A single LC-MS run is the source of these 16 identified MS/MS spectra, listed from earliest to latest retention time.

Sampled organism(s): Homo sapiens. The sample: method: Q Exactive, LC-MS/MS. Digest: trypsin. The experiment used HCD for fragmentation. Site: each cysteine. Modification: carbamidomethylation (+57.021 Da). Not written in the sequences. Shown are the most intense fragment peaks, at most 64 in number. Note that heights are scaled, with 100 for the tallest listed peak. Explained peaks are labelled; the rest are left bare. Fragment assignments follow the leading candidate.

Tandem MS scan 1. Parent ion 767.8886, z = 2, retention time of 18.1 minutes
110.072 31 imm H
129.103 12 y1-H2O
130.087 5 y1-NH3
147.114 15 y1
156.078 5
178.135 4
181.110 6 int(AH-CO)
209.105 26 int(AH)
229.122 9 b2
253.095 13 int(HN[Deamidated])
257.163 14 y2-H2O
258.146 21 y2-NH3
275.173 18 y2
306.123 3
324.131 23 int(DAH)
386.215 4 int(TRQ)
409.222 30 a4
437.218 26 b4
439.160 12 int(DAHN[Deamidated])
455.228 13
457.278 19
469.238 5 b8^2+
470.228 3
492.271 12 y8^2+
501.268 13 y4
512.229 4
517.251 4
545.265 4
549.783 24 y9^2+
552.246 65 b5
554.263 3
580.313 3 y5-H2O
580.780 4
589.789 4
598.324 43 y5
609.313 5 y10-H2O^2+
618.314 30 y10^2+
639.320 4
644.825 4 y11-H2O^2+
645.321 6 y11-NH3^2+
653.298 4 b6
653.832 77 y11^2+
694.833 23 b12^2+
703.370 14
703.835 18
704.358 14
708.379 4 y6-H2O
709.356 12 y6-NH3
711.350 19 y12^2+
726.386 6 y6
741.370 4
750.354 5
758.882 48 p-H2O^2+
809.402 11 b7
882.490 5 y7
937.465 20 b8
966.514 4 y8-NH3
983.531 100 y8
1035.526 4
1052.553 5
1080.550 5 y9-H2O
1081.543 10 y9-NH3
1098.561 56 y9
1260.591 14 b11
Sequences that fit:
#1 IDAHN[Deamidated]TRQPPEQK 0.99
Elemental formula: C64H103N21O23

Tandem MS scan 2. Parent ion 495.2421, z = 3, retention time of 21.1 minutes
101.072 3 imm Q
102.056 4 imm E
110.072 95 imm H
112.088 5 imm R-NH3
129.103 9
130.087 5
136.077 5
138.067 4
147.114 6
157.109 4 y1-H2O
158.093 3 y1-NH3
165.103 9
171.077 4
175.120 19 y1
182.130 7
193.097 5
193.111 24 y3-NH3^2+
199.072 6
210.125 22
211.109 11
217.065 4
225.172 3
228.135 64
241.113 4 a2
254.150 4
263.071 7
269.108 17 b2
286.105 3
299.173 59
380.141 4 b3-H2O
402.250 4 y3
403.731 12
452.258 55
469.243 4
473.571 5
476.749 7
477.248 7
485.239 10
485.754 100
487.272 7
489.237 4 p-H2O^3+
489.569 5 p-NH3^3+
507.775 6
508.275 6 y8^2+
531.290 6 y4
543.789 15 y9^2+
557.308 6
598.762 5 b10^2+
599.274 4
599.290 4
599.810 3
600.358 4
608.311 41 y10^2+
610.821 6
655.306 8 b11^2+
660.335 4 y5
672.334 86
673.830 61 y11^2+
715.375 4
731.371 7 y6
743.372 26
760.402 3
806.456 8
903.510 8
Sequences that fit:
#1 HMEAQRAEENIR 0.99
Elemental formula: C59H98N22O21S

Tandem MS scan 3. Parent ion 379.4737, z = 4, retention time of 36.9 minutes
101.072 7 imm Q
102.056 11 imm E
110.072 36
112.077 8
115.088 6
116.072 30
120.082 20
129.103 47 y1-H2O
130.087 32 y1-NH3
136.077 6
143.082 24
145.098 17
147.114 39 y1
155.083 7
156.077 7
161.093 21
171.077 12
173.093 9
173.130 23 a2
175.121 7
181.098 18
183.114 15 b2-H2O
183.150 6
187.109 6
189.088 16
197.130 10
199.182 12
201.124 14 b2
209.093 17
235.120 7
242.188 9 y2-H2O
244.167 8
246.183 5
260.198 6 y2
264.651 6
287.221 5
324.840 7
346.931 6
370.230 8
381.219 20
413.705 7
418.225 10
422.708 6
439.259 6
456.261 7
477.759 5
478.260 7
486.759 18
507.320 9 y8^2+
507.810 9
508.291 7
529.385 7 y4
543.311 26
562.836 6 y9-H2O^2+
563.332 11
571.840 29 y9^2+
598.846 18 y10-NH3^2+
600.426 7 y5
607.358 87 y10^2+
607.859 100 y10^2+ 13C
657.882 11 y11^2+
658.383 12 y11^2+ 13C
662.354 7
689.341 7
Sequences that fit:
#1 LSTAEREQALRLK 0.99
Elemental formula: C64H115N21O21

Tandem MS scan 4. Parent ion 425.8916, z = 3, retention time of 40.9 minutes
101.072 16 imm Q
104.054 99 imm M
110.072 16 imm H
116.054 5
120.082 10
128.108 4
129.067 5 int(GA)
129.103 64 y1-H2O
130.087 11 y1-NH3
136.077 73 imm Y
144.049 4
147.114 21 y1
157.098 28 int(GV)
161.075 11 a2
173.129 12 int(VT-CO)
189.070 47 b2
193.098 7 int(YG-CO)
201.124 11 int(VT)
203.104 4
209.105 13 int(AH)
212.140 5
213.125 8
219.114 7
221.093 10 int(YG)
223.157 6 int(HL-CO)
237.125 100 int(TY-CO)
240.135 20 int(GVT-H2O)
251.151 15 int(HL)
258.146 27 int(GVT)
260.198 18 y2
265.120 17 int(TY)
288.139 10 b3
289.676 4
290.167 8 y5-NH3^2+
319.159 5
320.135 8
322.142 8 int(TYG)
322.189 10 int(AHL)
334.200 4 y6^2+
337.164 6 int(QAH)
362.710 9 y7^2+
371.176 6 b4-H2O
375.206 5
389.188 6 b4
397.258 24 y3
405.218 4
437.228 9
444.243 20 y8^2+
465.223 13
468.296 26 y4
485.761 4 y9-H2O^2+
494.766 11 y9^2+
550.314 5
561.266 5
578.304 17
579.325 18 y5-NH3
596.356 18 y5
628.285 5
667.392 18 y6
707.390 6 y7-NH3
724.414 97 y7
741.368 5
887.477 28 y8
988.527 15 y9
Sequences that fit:
#1 MGVTYGAQAHLK 0.99
Elemental formula: C56H90N16O16S

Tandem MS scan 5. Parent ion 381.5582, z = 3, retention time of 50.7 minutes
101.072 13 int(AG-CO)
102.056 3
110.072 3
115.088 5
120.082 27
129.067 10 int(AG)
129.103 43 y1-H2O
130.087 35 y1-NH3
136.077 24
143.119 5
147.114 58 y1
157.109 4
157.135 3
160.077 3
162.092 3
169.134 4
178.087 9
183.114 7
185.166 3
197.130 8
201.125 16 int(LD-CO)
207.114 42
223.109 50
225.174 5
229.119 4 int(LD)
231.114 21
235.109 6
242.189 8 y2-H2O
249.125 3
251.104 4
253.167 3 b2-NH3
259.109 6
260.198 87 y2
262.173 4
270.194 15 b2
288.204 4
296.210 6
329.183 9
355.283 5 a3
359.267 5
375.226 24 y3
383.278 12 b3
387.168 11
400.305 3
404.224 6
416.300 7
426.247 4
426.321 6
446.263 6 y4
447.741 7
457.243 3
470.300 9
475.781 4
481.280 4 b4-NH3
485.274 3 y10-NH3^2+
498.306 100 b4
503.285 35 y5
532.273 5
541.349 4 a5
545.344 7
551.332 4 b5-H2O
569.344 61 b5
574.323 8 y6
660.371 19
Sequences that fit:
#1 RILDAAGAN[Deamidated]LK 0.99
Elemental formula: C49H87N15O16

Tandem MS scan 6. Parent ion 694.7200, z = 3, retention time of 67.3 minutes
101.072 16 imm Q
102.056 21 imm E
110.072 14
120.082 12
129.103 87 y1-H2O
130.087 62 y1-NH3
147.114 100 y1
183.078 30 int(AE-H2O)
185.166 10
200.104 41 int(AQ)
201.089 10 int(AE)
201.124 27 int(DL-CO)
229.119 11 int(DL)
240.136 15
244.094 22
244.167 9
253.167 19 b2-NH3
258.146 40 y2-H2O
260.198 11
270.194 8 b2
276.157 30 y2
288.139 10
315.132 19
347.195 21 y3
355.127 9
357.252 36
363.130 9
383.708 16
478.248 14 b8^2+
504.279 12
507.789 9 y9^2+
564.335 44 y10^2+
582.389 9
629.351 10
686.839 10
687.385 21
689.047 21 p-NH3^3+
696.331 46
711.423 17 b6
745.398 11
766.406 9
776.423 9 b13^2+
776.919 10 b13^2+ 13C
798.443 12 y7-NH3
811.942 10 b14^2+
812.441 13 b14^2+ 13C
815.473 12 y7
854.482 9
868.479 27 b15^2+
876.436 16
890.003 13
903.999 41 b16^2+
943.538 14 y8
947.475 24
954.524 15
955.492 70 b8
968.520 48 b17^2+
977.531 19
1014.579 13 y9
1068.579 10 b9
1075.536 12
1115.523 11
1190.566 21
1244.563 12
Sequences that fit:
#1 LRQLAEEDLAQQRALAEK 0.99
Elemental formula: C88H152N28O30

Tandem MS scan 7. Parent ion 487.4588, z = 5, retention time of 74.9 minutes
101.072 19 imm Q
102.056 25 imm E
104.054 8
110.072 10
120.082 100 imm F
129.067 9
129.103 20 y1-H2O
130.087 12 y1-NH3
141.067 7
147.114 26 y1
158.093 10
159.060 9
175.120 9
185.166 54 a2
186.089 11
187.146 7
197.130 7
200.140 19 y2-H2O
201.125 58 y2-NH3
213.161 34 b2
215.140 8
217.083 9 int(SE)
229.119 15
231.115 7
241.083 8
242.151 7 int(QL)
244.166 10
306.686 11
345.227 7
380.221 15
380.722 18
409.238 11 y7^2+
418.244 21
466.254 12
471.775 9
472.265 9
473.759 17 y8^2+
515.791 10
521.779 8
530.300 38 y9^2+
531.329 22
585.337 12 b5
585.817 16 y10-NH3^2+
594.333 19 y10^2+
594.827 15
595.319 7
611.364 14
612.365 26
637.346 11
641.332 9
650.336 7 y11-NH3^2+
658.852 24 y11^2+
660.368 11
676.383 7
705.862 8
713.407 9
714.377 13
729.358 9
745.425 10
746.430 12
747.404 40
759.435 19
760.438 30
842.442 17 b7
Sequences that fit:
#1 IVRSEQEFQEQLESARREAK 0.99
Elemental formula: C102H169N33O36

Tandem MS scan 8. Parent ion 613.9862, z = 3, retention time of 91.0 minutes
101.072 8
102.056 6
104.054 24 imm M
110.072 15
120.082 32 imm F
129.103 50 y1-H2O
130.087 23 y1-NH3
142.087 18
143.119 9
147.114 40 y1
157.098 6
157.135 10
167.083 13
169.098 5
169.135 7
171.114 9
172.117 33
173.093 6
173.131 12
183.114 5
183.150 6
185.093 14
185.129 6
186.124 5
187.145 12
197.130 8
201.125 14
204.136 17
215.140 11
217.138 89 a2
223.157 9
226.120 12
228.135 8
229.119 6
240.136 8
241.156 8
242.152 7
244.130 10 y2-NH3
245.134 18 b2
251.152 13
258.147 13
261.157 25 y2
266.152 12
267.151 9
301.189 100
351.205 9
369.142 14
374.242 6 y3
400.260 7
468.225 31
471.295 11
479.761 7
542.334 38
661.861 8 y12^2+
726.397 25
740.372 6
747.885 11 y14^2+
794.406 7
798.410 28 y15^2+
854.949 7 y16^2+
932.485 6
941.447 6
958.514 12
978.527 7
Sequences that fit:
#1 MLTGDTTVTRGDAFLNK 0.90
Elemental formula: C78H130N22O27S

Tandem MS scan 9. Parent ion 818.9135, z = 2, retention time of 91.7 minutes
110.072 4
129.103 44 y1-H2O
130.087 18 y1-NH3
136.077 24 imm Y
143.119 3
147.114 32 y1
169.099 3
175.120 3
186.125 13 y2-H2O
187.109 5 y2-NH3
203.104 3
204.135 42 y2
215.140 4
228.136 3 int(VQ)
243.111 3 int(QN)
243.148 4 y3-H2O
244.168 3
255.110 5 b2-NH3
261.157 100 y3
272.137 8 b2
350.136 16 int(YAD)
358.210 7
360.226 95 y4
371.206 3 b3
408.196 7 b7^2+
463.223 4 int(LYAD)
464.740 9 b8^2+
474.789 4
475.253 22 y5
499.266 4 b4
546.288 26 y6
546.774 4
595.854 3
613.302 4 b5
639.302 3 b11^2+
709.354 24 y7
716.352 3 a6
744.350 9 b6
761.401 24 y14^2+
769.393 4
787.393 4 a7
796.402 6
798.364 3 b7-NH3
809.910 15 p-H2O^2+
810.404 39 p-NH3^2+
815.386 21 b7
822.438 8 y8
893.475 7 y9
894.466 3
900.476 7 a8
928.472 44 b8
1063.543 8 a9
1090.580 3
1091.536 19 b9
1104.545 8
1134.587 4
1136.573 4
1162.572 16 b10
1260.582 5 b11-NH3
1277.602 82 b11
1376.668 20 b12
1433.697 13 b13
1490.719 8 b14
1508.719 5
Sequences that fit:
#1 N[Deamidated]RVQNMALYADVGGK 0.99
Elemental formula: C69H113N21O23S

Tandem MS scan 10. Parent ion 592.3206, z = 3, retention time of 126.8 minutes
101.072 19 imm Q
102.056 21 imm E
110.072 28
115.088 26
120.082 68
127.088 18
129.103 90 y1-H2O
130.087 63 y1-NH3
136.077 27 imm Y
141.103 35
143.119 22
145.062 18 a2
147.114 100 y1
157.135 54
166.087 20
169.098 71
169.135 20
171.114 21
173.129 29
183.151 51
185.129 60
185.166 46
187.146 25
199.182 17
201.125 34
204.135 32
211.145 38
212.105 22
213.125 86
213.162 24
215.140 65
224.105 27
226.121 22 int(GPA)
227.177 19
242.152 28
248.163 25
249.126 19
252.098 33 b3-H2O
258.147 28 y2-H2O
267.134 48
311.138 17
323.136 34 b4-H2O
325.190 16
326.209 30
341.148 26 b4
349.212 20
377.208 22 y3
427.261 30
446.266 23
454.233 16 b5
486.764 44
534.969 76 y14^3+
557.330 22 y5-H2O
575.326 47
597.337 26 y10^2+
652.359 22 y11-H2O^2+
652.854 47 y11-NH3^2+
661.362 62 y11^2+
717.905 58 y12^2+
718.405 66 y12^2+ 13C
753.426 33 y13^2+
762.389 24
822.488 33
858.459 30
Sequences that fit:
#1 N[Deamidated]GPALQEAYVRVVTEK 0.90
Elemental formula: C78H127N21O26

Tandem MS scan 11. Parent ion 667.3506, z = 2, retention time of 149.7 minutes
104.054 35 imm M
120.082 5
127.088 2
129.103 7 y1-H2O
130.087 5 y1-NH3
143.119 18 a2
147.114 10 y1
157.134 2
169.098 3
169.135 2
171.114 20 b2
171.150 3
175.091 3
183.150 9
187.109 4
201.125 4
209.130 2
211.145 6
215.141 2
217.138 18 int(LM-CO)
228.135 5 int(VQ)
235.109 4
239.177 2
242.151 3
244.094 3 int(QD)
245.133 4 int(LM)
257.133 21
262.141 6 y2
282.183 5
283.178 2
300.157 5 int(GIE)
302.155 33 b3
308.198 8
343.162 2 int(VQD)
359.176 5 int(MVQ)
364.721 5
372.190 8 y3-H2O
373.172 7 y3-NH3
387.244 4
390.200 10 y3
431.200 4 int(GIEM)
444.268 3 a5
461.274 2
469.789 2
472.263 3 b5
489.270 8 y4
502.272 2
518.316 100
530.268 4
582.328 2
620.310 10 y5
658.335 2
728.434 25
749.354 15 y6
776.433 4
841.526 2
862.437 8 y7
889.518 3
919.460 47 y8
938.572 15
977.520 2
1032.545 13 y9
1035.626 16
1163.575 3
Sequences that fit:
#1 GLMIGIEMVQDK 0.99
Elemental formula: C57H100N14O18S2

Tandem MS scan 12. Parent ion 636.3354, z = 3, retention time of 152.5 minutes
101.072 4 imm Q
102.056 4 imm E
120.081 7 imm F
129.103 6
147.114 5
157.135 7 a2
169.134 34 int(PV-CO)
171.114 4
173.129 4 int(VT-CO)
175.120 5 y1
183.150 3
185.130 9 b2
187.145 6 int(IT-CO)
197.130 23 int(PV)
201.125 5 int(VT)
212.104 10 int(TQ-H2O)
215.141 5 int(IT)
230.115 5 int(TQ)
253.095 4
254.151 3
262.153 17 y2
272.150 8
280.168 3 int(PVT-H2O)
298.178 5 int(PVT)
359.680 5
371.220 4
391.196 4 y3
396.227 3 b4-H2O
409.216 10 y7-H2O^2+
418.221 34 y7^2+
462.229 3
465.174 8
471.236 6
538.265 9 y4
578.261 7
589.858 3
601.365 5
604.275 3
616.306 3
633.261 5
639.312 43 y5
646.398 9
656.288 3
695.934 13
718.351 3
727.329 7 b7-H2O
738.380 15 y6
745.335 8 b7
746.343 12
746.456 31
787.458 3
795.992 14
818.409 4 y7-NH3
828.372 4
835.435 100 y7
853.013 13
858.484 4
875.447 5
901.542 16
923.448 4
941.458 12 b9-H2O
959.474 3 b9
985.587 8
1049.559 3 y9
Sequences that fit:
#1 LATQSN[Deamidated]EITIPVTFESR 0.95
Elemental formula: C83H135N21O30

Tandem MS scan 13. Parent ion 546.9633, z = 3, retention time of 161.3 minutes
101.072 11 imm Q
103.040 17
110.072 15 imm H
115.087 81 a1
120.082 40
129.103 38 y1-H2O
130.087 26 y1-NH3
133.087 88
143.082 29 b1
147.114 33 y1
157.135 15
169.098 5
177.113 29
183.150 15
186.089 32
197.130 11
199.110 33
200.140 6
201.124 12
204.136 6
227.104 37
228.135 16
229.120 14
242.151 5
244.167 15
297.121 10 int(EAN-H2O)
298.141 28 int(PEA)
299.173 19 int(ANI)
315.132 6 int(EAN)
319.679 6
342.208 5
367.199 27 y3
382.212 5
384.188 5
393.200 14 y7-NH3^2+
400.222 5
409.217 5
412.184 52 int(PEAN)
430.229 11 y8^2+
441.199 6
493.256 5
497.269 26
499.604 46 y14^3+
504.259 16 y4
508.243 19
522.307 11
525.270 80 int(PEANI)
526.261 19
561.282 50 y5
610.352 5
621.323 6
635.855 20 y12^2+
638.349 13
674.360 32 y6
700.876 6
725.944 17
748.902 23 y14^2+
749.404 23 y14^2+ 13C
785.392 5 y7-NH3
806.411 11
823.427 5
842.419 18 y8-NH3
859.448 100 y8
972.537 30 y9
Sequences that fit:
#1 [Carbamyl]-VPEANILGQIGHGYK 0.99
Elemental formula: C73H115N21O22

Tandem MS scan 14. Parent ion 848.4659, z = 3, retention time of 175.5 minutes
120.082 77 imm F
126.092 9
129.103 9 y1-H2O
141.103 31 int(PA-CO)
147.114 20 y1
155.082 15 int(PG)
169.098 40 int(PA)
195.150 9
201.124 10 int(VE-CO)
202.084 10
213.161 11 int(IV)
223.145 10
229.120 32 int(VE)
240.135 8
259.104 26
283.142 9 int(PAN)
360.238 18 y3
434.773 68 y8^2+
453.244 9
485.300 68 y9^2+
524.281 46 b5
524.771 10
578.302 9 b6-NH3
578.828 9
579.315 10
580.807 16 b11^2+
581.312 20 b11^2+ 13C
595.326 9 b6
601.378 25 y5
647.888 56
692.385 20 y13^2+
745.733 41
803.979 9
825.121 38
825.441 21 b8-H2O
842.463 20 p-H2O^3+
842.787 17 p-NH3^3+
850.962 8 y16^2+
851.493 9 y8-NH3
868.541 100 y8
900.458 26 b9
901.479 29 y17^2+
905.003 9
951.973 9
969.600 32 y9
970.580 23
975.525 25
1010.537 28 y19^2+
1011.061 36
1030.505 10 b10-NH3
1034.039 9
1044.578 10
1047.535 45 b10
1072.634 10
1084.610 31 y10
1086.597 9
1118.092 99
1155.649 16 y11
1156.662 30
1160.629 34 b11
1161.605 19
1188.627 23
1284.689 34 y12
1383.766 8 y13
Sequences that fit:
#1 [Acetyl]-APANKAFTGFIVEADTPGIQIGRK 0.99
Elemental formula: C115H183N31O34

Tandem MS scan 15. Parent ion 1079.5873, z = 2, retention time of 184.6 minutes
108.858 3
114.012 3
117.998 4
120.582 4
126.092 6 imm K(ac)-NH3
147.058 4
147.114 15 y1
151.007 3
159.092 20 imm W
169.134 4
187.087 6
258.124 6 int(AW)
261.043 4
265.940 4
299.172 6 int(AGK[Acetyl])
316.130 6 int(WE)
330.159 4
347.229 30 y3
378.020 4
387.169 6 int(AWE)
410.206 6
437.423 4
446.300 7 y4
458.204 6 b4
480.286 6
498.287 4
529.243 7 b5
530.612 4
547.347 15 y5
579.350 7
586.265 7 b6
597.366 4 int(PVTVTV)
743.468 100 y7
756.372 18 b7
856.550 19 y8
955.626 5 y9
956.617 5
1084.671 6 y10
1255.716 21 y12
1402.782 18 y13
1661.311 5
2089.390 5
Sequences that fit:
#1 AAWEAGK[Acetyl]FGNEVIPVTVTVK 0.99
Elemental formula: C100H156N24O29

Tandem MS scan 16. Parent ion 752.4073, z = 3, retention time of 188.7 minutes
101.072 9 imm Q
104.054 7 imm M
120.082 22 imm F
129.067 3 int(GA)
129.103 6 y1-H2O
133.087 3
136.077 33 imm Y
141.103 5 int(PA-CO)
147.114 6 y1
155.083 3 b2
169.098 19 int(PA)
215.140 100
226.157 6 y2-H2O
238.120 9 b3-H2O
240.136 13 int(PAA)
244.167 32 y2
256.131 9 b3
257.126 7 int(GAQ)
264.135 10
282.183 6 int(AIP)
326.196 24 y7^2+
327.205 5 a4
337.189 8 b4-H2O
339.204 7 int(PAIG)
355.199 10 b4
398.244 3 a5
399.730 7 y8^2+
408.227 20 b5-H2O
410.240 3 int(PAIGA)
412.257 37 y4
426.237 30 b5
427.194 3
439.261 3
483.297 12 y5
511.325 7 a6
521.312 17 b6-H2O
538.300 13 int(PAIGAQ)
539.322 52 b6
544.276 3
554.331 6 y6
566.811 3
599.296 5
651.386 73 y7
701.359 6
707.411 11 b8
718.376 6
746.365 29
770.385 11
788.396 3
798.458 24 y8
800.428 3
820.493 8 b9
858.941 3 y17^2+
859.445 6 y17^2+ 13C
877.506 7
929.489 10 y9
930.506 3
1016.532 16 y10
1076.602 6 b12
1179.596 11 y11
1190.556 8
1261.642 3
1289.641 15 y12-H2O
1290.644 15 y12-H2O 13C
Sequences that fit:
#1 PGTVAIPAIGAQYSMFPAAPAPK 0.99
Elemental formula: C105H163N25O28S